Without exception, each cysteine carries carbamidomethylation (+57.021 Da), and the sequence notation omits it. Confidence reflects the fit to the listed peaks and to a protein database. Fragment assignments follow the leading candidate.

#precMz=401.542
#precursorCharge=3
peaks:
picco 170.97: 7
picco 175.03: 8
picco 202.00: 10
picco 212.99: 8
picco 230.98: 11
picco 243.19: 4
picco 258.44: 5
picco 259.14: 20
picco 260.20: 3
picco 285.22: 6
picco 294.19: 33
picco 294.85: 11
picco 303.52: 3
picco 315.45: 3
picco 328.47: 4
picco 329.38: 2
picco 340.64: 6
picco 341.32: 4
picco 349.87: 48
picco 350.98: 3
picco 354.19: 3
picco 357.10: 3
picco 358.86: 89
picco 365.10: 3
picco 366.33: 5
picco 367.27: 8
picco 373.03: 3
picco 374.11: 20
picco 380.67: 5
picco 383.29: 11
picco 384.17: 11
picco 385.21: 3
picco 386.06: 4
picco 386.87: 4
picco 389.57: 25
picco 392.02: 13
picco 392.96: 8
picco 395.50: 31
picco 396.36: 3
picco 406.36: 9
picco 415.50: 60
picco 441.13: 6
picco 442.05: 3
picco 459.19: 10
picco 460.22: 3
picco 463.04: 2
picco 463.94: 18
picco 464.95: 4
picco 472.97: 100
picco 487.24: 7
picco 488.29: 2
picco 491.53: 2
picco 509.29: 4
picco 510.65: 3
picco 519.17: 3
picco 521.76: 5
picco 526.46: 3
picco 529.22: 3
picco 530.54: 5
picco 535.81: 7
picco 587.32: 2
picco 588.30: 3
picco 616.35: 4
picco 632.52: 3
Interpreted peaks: 230.98 -> a_2, 259.14 -> b_2, 294.19 -> y_5^2, 358.86 -> y_6^2, 374.11 -> b_3, 392.02 -> b_7-18^2, 406.36 -> y_7-18^2, 415.50 -> y_7^2, 459.19 -> a_4, 463.94 -> y_8-18^2, 472.97 -> y_8^2, 487.24 -> b_4, 488.29 -> b_4 M+1, 616.35 -> b_5
Likeliest peptide: [Ammonia-loss]-CDDLEALKKK (99%)
Modified residues: ammonia loss on the N-terminus | Chemical formula: C51H87N13O18S | Theoretical neutral mass: 1201.6013 Da | Source protein: Integrin beta-1 (Itgb1, P09055) | Position in protein: 64-73 | Residues the ladder does not order: C1-D2, A6-K10

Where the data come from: The sample was taken from Mus musculus. Experimental condition: strain: 4T1; material: extracellular vesicles; treatment: vehicle (cremophor); time: 72 h; medium: EV-depleted medium with 5% FBS. The peptides were measured on LTQ Orbitrap Elite. Fragment tolerance: 0.5 m/z.